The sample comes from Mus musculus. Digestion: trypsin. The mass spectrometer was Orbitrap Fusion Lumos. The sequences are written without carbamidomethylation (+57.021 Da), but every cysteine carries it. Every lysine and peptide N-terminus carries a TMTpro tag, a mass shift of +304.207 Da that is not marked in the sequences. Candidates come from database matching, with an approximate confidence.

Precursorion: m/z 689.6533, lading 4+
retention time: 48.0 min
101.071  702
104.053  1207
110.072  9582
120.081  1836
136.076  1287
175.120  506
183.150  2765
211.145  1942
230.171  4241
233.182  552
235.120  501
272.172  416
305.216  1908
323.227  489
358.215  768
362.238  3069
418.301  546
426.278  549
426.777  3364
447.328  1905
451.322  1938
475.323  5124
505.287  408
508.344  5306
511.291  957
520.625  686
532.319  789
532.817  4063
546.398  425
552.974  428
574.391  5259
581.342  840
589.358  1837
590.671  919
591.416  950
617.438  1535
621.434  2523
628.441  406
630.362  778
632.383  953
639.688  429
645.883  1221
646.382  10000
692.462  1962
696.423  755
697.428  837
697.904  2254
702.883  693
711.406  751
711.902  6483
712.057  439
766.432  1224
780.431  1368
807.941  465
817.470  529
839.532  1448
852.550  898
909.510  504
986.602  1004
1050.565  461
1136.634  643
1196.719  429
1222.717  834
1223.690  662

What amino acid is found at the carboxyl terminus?
K = lysine.

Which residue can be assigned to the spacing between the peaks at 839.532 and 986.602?
Gap of 147.070 observed, consistent with residue mass 147.068 for phenylalanine (F).

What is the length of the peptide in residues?
Residues: 16.

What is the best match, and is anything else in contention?
- KDPDINMHPLFFALGK 99%

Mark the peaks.
mz,ion
451.32,y1
508.34,y2
621.43,y3
692.46,y4
839.53,y5
986.60,y6
852.55,b2
426.78,b2²⁺
532.82,b4²⁺
589.36,b5²⁺
646.38,b6²⁺
711.90,b7²⁺
780.43,b8²⁺
520.63,b8³⁺
552.97,b9³⁺
590.67,b10³⁺
639.69,b11³⁺
183.15,internal PL-CO
211.15,internal PL
235.12,internal HP
358.22,internal PLF
505.29,internal PLFF
104.05,imm. M
110.07,imm. H
120.08,imm. F
305.22,whole tag

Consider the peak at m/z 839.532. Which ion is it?
The ion y5 accounts for m/z 839.532: the last 5 residues (FALGK), charge 1+.

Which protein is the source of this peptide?
Acyl-CoA (8-3)-desaturase (Fads1, Q920L1), residues 231 to 246.

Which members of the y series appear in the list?
y1, y2, y3, y4, y5 and y6.

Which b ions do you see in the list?
b2, b4, b5, b6, b7, b8, b9, b10 and b11.